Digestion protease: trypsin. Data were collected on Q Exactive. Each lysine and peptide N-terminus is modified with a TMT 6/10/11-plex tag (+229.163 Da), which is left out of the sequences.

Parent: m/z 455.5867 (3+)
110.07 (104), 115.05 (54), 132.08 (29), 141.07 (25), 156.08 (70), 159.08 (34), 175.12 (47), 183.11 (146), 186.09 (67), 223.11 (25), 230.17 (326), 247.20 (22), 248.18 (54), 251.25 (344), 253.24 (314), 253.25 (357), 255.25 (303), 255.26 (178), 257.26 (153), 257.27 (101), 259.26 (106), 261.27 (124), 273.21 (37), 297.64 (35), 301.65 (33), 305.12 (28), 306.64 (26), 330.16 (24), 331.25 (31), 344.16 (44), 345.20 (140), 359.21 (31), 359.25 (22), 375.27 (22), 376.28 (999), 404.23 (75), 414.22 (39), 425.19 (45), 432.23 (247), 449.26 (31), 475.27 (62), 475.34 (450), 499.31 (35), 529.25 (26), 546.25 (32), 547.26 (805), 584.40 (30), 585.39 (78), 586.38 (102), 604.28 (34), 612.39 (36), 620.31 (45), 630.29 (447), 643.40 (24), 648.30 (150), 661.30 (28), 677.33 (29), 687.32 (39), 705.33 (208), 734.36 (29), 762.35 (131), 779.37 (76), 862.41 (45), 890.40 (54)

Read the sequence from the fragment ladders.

Precursor m/z 455.5867, charge 3+, neutral mass 1363.738 Da.

b series read N-terminus first; origin at a proton (1.007):
b1 345.20: +344.19 = D with the terminal +229.16
b2 432.23: +87.03 = S
b3 547.26: +115.03 = D
b4 648.30: +101.04 = T
b5 705.33: +57.03 = G
b6 762.35: +57.02 = G
b7 890.40: +128.05 = Q
MH+ minus water minus the last b ion: 456.33 = a gap that fits K(+229.16) + V (order open)

Together the steps give DSDTGGQ<456.33>, with each open stretch written as its mass.

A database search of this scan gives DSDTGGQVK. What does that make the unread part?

VK[TMT6plex] weighs 456.326, for the gap of 456.33.
The whole peptide comes to 1363.735 Da, against 1363.738 measured.

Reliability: confident
Peaks accounted for:
115.05	int(GG)
141.07	int(TG-H2O)
159.08	int(TG)
186.09	int(GQ)
230.17	tag ion
345.20	b1
359.25	y1-NH3
376.28	y1
404.23	a2
414.22	b2-H2O
432.23	b2
475.34	y2
529.25	b3-H2O
547.26	b3
585.39	y3-H2O
586.38	y3-NH3
620.31	a4
630.29	b4-H2O
643.40	y4-NH3
648.30	b4
677.33	a5
687.32	b5-H2O
705.33	b5
734.36	a6
762.35	b6
862.41	a7
890.40	b7